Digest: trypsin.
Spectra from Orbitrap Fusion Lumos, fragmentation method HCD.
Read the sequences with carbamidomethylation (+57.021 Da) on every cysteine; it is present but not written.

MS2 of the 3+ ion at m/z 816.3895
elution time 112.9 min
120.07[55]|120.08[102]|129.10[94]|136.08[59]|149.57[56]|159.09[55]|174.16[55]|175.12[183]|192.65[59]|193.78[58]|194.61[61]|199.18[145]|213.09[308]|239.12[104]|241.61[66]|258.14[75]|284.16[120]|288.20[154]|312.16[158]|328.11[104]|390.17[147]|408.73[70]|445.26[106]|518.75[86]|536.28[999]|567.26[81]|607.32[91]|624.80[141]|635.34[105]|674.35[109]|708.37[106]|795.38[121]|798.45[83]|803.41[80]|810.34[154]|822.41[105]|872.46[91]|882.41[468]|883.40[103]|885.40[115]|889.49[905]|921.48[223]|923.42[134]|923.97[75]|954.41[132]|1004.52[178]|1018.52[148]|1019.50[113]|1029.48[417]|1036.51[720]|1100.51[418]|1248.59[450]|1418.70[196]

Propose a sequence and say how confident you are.
LIQDHTNVDPDVAFSCVPYEK
Confidence: 99%

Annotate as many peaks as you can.
- y4, 536.28
- y5, 635.34
- y6, 795.38
- y7, 882.41
- y8, 1029.48
- y9, 1100.51
- b5, 607.32
- b6, 708.37
- b7, 822.41
- b8, 921.48
- b9, 1036.51
- b9++, 518.75
- b11, 1248.59
- b11++, 624.80
- b13, 1418.70
- y1-H2O, 129.10
- y2-H2O, 258.14
- a2, 199.18
- internal-DP, 213.09
- internal-HT, 239.12
- internal-DPD, 328.11
- internal-PYE, 390.17
- F immonium, 120.08
- Y immonium, 136.08